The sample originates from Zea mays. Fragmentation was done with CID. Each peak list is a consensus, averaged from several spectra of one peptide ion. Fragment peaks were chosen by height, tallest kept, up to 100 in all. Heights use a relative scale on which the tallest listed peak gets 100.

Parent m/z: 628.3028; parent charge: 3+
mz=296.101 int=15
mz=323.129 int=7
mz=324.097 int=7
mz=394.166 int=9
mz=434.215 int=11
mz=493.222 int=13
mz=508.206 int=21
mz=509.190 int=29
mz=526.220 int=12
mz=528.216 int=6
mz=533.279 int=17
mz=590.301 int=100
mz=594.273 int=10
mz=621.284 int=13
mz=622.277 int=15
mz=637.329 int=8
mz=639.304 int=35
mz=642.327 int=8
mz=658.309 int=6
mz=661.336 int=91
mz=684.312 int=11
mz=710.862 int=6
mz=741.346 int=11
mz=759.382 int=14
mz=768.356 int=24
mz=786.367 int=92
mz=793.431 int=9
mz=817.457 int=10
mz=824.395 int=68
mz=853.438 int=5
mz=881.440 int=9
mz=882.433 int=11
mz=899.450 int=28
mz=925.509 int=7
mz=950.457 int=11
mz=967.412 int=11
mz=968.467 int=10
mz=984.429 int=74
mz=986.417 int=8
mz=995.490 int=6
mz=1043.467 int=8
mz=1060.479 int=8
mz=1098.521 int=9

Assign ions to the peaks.
ion	m/z
y(3) +QMR	434.215
y(4) +V	533.279
y(5) +G	590.301
y(6) +A	661.336
y(7) +Y	824.395
y(8) +C(+57.02)	984.429
b(6)	526.220
b(7) +L	639.304
b(8) +F	786.367
b(9) +I	899.450
b(4)-NH3	323.129
b(5)-NH3	394.166
b(6)-H2O	508.206
b(6)-NH3	509.190
b(8)-H2O	768.356
b(9)-H2O	881.440
b(9)-NH3	882.433
internal C(+57.02)Y-CO	296.101
internal C(+57.02)Y	324.097

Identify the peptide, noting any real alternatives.
QPGGADLFIC(+57.02)YAGVQMR
Certainty: very strong
Other candidates: none close

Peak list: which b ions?
b6, b7, b8 and b9.

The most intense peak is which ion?
You are looking at y(5) at m/z 590.301, which corresponds to the last 5 residues (GVQMR), charge 1+.